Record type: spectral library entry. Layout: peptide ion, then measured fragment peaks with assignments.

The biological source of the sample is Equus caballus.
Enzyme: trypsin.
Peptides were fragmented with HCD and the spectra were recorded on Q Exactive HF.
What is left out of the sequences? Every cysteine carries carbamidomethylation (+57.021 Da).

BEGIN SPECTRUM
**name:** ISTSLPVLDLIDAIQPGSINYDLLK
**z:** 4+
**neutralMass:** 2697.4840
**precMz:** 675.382
|M/Z|INTENSITY|annotation|
|-----|-----|-----|
|187.072|5|int. DA|
|197.129|6|int. PV|
|199.181|4||
|201.124|15|b2|
|229.119|16|int. LD|
|242.117|4|int. PGS|
|242.151|8|int. IQ|
|258.109|4||
|260.198|4|y2|
|284.162|6|b3-H2O|
|300.155|22|int. IDA|
|302.256|4||
|310.215|5|int. LPV|
|342.204|8|int. LDL|
|353.185|5||
|371.194|13|b4-H2O|
|373.282|4|y3|
|385.247|5||
|389.205|8|b4|
|413.241|7|int. LIDA|
|415.184|4||
|425.242|28|int. PVLD|
|428.213|4|int. DAIQ|
|457.222|4||
|466.270|7||
|474.295|5|a5|
|484.278|10|b5-H2O|
|488.309|5|y4|
|492.280|10||
|502.289|14|b5|
|506.224|3|int. INYD|
|528.270|12||
|538.326|8|int. PVLDL|
|551.300|4|y10-H2O(2+)|
|560.308|24|y10(2+)|
|569.333|5||
|581.332|3|b6-H2O|
|599.344|5|b6|
|615.336|8|y11-H2O(2+)|
|641.352|7||
|651.380|7|y5|
|662.392|4||
|670.676|4||
|680.402|7|b7-H2O|
|698.412|6|b7|
|747.332|9||
|765.416|19|y6|
|766.430|17||
|773.421|11||
|837.477|6||
|860.414|4||
|878.502|7|y7|
|886.508|5||
|908.512|4|b9-H2O|
|926.523|12|b9|
|965.536|10|y8|
|973.506|5||
|983.558|10||
|1022.559|15|y9|
|1039.619|3||
|1101.595|7|y10-H2O|
|1119.609|100|y10|
|1230.648|13|y11-NH3|
|1247.674|5|y11|
END SPECTRUM
Reliability: high